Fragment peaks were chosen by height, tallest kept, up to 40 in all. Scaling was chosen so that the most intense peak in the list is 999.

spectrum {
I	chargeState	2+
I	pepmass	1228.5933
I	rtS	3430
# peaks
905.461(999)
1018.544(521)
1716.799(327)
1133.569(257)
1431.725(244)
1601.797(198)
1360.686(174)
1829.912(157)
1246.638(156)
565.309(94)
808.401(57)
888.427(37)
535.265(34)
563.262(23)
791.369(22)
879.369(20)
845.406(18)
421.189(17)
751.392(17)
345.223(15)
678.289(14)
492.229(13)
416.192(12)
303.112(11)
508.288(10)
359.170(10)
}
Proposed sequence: LAAC[Carbamidomethyl]FLDSM[Oxidation]ANLDLPGWGYGIR, 98%
Molecular formula: C110H166N28O32S2 | Calculated monoisotopic mass: 2455.1664 Da | Precursor error: +2.3 ppm | From protein: Alpha-1,4 glucan phosphorylase (PPAR00522_LOCUS10682, A0A7S0V133) | Location: 173-194 | Neutral mass: 2455.172 Da
Explained peaks:
mz,ion
303.112,internal-AAC[Carbamidomethyl]
345.223,y3
416.192,b4
421.189,internal-C[Carbamidomethyl]FL
492.229,internal-AC[Carbamidomethyl]FL
508.288,y4
535.265,a5
563.262,b5
565.309,y5
751.392,y6
791.369,b7
808.401,y7
888.427,y8-NH3
905.461,y8
1018.544,y9
1133.569,y10
1246.638,y11
1360.686,y12
1431.725,y13
1601.797,y15-CH4SO
1829.912,y17-CH4SO

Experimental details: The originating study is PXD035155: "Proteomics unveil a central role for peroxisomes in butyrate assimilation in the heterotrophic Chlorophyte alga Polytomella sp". The sample comes from Polytomella sp. SAG 198.80. Experimental condition: strain: SAG 198.80; material: cells; medium: HAP medium with acetate (1 gC/L); time: exponential growth phase. The protease used was trypsin. The measurements were made on Q Exactive HF.